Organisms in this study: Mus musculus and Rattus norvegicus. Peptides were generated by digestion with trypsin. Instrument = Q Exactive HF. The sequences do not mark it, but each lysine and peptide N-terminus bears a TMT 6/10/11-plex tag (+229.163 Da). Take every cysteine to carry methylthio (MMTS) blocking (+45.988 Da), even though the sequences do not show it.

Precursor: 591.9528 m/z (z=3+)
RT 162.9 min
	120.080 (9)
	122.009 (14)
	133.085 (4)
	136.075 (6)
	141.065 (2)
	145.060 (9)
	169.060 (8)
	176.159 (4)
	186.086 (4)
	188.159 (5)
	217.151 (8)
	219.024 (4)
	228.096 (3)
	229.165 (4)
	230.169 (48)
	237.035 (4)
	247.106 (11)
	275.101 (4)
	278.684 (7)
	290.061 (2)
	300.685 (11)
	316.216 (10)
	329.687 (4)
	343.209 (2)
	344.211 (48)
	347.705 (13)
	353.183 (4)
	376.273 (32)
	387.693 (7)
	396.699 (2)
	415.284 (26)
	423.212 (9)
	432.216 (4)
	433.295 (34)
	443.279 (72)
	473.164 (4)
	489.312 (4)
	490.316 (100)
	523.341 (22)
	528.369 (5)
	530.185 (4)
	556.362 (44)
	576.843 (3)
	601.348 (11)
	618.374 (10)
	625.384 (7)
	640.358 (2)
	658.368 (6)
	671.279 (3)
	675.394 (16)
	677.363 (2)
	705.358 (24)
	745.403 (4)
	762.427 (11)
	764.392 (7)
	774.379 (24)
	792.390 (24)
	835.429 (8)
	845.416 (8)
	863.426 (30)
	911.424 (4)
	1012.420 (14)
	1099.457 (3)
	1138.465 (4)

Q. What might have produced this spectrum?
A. NVLCSACSGQGGK, confident

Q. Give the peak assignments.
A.
  145.060 int(SG)
  186.086 int(GQ)
  217.151 y2^2+
  219.024 int(CS-18)
  230.169 whole tag
  237.035 int(CS)
  316.216 a1
  329.687 y5-17^2+
  344.211 b1
  376.273 y1
  415.284 a2
  433.295 y2
  443.279 b2
  490.316 y3
  528.369 a3
  556.362 b3
  601.348 y4-17
  618.374 y4
  658.368 y5-17
  675.394 y5
  677.363 a4
  705.358 b4
  745.403 y6-17
  762.427 y6
  764.392 a5
  774.379 b5-18
  792.390 b5
  835.429 a6
  845.416 b6-18
  863.426 b6
  911.424 y7
  1012.420 b7
  1099.457 b8
  1138.465 b9-18

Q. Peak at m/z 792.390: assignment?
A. The peak at m/z 792.390 is the ion b5, which here means the first 5 residues (NVLCS), charge 1+.

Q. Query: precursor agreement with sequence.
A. Computed m/z 591.9555, giving -4.6 ppm error.